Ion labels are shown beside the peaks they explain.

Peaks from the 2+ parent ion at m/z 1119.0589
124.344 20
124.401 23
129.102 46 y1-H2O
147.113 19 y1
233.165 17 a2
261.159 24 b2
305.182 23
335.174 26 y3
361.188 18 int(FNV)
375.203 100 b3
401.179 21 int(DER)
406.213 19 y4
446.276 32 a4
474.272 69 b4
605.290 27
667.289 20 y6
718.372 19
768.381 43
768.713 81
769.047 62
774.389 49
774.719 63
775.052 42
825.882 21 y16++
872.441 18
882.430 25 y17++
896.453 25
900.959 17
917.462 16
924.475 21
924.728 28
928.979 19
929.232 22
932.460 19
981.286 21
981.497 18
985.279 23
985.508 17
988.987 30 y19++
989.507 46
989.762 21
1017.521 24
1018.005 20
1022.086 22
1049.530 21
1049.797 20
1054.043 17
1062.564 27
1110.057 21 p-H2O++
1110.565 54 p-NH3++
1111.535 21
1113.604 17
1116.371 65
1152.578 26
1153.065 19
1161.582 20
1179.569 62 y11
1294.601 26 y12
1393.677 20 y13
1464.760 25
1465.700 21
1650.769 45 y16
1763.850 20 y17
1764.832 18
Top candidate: IFNVLGEAVDERGGLSC[Propionamide]AGMK, 70%
Measured neutral mass: 2236.103 Da

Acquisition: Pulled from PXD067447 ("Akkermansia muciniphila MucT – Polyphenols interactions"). The sample was taken from Akkermansia muciniphila ATCC BAA-835. The study examines how the gut bacterium Akkermansia muciniphila MucT adapts at the proteome level to dietary proanthocyanidins, with attention to iron acquisition and xenosiderophore uptake. Cultures were grown in basal medium with cranberry PACs, grape skin PACs, urolithin A or a vehicle control, in triplicate, and harvested after 12 and 21 hours. Recorded for this sample: strain: MucT (ATCC BAA-835); material: cells; medium: basal medium; treatment: vehicle control; time: 21 h. Proteins were cut into peptides with trypsin. The spectra come from Orbitrap Exploris 480, and fragmentation was by HCD.